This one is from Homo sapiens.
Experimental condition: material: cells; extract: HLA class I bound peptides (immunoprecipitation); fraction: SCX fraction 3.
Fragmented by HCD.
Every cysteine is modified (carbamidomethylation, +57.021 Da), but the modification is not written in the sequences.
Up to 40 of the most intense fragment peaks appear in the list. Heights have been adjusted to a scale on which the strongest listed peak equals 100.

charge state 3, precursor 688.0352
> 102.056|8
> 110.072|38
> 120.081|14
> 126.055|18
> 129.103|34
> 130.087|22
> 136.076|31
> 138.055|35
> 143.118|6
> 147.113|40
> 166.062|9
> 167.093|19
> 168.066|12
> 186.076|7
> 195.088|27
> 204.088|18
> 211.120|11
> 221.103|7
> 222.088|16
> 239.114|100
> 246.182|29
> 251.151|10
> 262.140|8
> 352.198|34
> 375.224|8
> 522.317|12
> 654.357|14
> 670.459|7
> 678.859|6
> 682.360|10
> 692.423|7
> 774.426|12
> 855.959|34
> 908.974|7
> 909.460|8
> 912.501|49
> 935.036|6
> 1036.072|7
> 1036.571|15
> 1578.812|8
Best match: THLYTLIVRPDNTYEVK - fairly high
Modified residues: none; Calculated mass: 2061.0895 Da; Precursor mass error: -2.8 ppm; Cleavages seen: 7 of 16; Protein match: Calreticulin (CALR, P27797); Residues: 169-185; Taxon: Homo sapiens; Measured neutral mass: 2061.084 Da
Assignments:
- 239.114: b2
- 912.501: y15²⁺
- 147.113: y1
- 110.072: imm. H
- 855.959: y14²⁺
- 129.103: y1-H2O
- 352.198: b3
- 136.076: imm. Y
- 246.182: y2
- 130.087: y1-NH3
- 654.357: y16³⁺
- 774.426: y13²⁺
- 211.120: a2
- 682.360: prec-NH3³⁺
- 251.151: int HL
- 375.224: y3
- 102.056: imm. E
- 221.103: b2-H2O
- 908.974: b15²⁺